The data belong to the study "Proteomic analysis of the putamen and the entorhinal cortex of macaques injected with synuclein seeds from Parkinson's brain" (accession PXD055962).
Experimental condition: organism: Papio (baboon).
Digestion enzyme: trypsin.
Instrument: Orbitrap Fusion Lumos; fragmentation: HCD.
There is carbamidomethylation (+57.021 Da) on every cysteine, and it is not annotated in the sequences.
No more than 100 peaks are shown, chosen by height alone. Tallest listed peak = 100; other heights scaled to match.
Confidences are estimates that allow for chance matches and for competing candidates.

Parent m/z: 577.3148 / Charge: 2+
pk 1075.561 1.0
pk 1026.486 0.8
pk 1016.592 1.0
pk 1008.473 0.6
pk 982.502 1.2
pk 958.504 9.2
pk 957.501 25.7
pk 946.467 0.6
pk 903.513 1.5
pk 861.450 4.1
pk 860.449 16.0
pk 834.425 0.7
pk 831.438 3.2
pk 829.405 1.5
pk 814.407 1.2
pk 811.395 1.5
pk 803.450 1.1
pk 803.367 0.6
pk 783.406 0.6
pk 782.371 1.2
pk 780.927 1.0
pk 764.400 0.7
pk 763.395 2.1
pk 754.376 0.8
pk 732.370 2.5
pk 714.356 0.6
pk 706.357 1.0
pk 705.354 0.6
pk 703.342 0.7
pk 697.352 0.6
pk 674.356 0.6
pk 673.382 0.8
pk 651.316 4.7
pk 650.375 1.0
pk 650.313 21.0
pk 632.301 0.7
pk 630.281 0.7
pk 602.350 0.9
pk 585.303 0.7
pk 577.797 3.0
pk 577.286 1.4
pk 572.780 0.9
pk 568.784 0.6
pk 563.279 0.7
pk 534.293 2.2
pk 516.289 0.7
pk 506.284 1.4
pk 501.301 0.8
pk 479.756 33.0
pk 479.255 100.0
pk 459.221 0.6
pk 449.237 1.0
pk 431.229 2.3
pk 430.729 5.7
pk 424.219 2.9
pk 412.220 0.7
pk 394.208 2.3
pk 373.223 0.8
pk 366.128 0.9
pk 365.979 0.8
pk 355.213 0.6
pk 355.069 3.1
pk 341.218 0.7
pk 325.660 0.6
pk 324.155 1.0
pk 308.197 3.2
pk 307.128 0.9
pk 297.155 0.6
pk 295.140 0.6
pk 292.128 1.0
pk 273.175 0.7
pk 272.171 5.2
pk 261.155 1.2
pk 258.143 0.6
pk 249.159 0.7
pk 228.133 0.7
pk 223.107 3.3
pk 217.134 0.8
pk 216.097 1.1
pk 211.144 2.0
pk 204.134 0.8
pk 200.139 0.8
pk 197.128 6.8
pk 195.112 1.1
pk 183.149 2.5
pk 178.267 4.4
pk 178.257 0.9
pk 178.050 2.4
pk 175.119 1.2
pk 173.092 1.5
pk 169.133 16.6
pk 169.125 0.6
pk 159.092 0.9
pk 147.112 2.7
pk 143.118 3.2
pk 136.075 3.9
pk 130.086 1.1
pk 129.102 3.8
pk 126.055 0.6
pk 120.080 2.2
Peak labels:
147.112 → y1+
204.134 → y2+
261.155 → y3+
424.219 → y4+
650.313 → y6+
325.660 → y6++
763.395 → y7+
860.449 → y8+
430.729 → y8++
957.501 → y9+
479.255 → y9++
197.128 → b2+
129.102 → y1-H2O+
130.086 → y1-NH3+
632.301 → y6-H2O+
373.223 → b4-H2O+
169.133 → a2+
183.149 → internal-PI-CO
195.112 → internal-PP
211.144 → internal-PI
308.197 → internal-PPI
534.293 → internal-PPIPE
697.352 → internal-PPIPEY
136.075 → immonium Y
431.229 → y8++ isotope
479.756 → y9++ isotope
651.316 → y6+ isotope
764.400 → y7+ isotope
861.450 → y8+ isotope
958.504 → y9+ isotope
Sequences that fit:
  PVPPIPEYGGK 99%
Modifications: none; Chemical formula: C55H84N12O15; Theoretical neutral mass: 1152.6179 Da; Intensity explained: 76%; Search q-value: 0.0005; Protein: ATP synthase subunit b (ATP5PB, A0A096N2L0); Measured neutral mass: 1152.615 Da; Termini: one end was not made by the enzyme; Order taken from the database: P1-V2, P6-E7